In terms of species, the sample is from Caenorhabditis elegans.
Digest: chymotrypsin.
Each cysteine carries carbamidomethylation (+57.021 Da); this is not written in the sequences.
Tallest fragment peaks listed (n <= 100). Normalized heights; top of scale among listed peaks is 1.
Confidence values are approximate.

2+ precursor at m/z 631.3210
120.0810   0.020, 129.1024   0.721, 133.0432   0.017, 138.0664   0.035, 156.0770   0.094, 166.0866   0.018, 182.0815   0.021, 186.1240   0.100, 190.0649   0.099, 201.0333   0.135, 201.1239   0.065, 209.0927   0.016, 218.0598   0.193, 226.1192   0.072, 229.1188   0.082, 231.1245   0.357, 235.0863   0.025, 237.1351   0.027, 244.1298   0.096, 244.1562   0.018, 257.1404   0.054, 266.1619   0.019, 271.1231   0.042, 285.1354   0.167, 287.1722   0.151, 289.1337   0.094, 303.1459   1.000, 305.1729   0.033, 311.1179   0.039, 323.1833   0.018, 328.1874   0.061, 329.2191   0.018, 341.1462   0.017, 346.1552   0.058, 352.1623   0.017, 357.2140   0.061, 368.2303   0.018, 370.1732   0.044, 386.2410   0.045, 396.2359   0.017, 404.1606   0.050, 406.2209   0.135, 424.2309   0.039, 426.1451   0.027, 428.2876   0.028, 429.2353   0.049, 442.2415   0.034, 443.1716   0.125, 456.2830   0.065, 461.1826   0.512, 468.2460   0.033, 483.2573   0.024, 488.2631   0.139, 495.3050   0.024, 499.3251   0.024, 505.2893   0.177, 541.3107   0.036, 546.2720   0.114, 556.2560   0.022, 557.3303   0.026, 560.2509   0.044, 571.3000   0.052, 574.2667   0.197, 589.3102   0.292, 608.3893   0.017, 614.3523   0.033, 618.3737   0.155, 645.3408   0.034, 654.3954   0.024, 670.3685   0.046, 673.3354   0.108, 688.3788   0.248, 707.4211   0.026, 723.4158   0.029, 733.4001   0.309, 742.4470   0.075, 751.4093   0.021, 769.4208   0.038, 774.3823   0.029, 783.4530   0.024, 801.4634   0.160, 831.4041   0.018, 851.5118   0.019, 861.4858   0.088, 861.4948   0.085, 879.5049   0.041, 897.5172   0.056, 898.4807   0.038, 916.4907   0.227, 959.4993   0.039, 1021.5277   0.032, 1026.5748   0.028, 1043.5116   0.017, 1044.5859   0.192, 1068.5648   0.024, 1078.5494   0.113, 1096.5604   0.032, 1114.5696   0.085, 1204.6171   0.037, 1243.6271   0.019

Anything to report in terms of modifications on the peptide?
None to report.

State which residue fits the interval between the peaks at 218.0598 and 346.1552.
The distance between the peaks is 128.0954, which fits the residue mass of lysine (K), 128.0950.

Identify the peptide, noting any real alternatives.
GCKDIVTGKHF, near certain, 99%

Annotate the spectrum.
120.08 -> immonium F, 133.04 -> immonium C(cam), 166.09 -> y1, 186.12 -> internal GK, 190.06 -> a2, 201.12 -> internal VT, 218.06 -> b2, 229.12 -> internal DI, 244.13 -> internal KD, 266.16 -> internal KH, 285.14 -> y2-H2O, 287.17 -> internal TGK, 289.13 -> internal CK, 303.15 -> y2, 323.18 -> internal GKH, 328.19 -> internal DIV, 346.16 -> b3, 357.21 -> internal KDI, 386.24 -> internal VTGK, 404.16 -> internal CKD, 424.23 -> internal TGKH, 429.24 -> internal DIVT, 443.17 -> b4-H2O, 456.28 -> internal KDIV, 461.18 -> b4, 488.26 -> y4, 546.27 -> a5, 556.26 -> b5-H2O, 571.30 -> y5-H2O, 574.27 -> b5, 589.31 -> y5, 645.34 -> a6, 670.37 -> y6-H2O, 673.34 -> b6, 688.38 -> y6, 774.38 -> b7, 783.45 -> y7-H2O, 801.46 -> y7, 831.40 -> b8, 898.48 -> y8-H2O, 916.49 -> y8, 959.50 -> b9, 1026.57 -> y9-H2O, 1044.59 -> y9, 1068.56 -> a10, 1078.55 -> b10-H2O, 1096.56 -> b10, 1204.62 -> y10

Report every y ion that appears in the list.
y1, y2, y4, y5, y6, y7, y8, y9 and y10.

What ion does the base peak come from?
Ion y2 is the peak at m/z 303.1459: the last 2 residues (HF), charge 1+.